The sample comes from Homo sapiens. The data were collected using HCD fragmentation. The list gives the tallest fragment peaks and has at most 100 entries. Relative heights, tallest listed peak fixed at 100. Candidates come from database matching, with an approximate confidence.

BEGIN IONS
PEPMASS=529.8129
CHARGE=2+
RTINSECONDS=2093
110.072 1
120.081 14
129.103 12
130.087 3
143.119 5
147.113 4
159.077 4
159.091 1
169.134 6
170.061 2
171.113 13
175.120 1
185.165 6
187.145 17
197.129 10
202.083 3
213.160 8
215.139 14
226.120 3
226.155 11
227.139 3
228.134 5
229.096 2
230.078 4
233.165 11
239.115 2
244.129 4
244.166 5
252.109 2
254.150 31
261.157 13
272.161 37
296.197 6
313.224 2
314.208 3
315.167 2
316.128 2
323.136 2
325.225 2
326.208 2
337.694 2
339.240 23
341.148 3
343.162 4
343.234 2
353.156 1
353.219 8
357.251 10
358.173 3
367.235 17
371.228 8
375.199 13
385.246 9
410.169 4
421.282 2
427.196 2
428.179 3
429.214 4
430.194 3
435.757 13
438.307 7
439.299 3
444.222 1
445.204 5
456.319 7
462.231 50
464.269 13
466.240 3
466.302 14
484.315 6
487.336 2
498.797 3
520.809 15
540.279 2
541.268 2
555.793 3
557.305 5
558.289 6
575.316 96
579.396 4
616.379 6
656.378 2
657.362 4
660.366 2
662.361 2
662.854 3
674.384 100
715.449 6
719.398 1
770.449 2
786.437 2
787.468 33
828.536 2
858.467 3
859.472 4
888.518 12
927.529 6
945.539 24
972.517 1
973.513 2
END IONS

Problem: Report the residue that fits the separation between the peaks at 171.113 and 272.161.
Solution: Taking the difference yields 101.048, in agreement with threonine (T), residue mass 101.048.

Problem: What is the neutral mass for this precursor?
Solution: It comes to 1057.611 Da, via (m/z − 1.00728) × 2.

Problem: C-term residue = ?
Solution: K (lysine).

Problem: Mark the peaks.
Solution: 147.113 = y1 +K | 261.157 = y2 +N | 375.199 = y3 +N | 462.231 = y4 +S | 575.316 = y5 +L | 674.384 = y6 +V | 337.694 = y6++ | 787.468 = y7 +L | 888.518 = y8 +T | 945.539 = y9 +G | 171.113 = b2 +LG | 272.161 = b3 +T | 385.246 = b4 +L | 484.315 = b5 +V | 129.103 = y1-H2O | 130.087 = y1-NH3 | 244.129 = y2-NH3 | 358.173 = y3-NH3 | 444.222 = y4-H2O | 445.204 = y4-NH3 | 557.305 = y5-H2O | 558.289 = y5-NH3 | 656.378 = y6-H2O | 657.362 = y6-NH3 | 770.449 = y7-NH3 | 435.757 = y8-H2O++ | 927.529 = y9-H2O | 464.269 = y9-H2O++ | 254.150 = b3-H2O | 367.235 = b4-H2O | 466.302 = b5-H2O | 143.119 = a2 | 244.166 = a3 | 357.251 = a4 | 456.319 = a5 | 520.809 = parent-H2O++ | 159.077 = GT internal | 185.165 = LV-CO internal | 187.145 = TL-CO internal | 197.129 = TL-H2O internal | 202.083 = SN internal | 213.160 = LV internal | 215.139 = TL internal | 229.096 = NN internal | 296.197 = TLV-H2O internal | 314.208 = TLV internal | 315.167 = LSN internal | 316.128 = SNN internal | 371.228 = GTLV internal

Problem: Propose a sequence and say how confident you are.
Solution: LGTLVLSNNK [confident, 99%]

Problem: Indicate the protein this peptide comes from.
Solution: Leucine-rich repeat-containing protein 39 (LRRC39, Q96DD0), residues 247 to 256.

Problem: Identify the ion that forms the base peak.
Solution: Ion: y6. m/z: 674.384. Corresponds to the last 6 residues (VLSNNK), charge 1+.